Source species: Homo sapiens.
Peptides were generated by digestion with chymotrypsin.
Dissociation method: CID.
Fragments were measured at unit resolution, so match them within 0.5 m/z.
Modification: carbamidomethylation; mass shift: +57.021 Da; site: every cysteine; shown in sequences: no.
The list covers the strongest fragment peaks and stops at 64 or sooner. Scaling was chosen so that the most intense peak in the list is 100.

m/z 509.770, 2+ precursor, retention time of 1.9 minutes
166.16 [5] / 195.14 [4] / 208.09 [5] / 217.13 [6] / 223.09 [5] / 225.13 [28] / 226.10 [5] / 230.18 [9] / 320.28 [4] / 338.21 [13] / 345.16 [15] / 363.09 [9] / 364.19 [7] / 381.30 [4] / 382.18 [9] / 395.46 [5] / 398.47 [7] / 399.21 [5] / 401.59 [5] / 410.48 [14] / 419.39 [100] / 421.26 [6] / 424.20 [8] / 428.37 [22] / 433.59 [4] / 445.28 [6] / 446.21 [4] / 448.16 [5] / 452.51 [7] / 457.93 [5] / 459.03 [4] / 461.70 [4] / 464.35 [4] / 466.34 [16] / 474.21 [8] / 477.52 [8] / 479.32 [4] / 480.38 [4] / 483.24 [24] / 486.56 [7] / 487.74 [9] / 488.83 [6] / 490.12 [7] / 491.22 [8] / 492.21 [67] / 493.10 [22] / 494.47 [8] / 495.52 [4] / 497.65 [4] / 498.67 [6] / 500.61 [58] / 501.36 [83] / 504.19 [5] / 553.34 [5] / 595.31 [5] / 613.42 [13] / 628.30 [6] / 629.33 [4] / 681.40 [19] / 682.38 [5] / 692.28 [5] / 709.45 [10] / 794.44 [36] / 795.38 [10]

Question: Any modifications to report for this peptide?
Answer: No, none.

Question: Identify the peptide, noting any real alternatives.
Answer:
1. SHLKENKY	almost certain

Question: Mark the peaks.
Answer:
ion	m/z
y3+	424.20
y4+	553.34
y5+	681.40
y6+	794.44
b2+	225.13
b3+	338.21
b4+	466.34
b5+	595.31
b6+	709.45
b7++	419.39
b3-H2O+	320.28
b6-NH3+	692.28
precursor-H2O++	500.61
y5+ M+1	682.38
y6+ M+1	795.38

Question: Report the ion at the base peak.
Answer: Ion b7++ is the peak at m/z 419.39: the first 7 residues (SHLKENK), charge 2+.

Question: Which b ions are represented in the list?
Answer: b2, b3, b4, b5, b6 and b7.

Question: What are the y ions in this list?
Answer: y3, y4, y5 and y6.

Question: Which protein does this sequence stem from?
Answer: Collagen alpha-1(VI) chain (COL6A1, P12109), residues 145 to 152.